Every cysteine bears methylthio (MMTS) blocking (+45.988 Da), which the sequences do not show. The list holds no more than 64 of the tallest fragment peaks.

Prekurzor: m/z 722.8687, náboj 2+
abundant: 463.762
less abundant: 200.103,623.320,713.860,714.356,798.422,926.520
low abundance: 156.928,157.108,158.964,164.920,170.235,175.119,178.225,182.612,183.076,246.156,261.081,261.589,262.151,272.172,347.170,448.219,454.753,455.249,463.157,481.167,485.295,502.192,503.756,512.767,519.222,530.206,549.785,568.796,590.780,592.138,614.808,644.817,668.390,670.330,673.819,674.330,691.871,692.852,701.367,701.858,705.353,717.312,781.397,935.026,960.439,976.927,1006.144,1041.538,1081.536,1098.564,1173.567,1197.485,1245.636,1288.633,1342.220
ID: AQFGDKPSEGRPR
Conf.: very high, 99%
Elemental formula: C61H97N21O20 | Calculated monoisotopic mass: 1443.7219 Da | Matched intensity: 74% | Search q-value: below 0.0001 | Protein match: DNA-directed RNA polymerases I, II, and III subunit RPABC1 (Polr2e, Q80UW8) | Species: Mus musculus | Precursor neutral mass: 1443.723 Da | Order not fixed by the main ion series: A1-Q2, S8-E9, G10-R11
Explained peaks:
| m/z | ion |
|---|---|
| 157.108 | y1-H2O |
| 175.119 | y1 |
| 183.076 | b2-NH3 |
| 200.103 | b2 |
| 272.172 | y2 |
| 347.170 | b3 |
| 448.219 | internal-FGDK |
| 454.753 | y8-H2O(2+) |
| 455.249 | y8-NH3(2+) |
| 463.762 | y8(2+) |
| 485.295 | y4 |
| 502.192 | b5-NH3 |
| 512.767 | y9-NH3(2+) |
| 519.222 | b5 |
| 549.785 | y10(2+) |
| 614.808 | y11-NH3(2+) |
| 623.320 | y11(2+) |
| 701.367 | y6 |
| 713.860 | precursor-H2O(2+) |
| 714.356 | precursor-NH3(2+) |
| 781.397 | y7-NH3 |
| 798.422 | y7 |
| 926.520 | y8 |
| 960.439 | b9 |
| 1041.538 | y9 |
| 1081.536 | y10-NH3 |
| 1098.564 | y10 |
| 1173.567 | b11 |
| 1245.636 | y11 |

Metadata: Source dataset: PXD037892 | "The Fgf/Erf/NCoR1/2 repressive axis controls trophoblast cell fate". Material from Mus musculus was analysed. Conditions of this sample: strain: TSGFP trophoblast stem cell line; material: trophoblast stem cells; genotype: Tbl1x-3xFlag overexpression; treatment: PD0325901; dose: 3 µM; extract: anti-FLAG co-immunoprecipitation of nuclear extract, on-bead digest; method: Orbitrap Fusion Lumos. Cleavage enzyme: trypsin. Fragmented using HCD.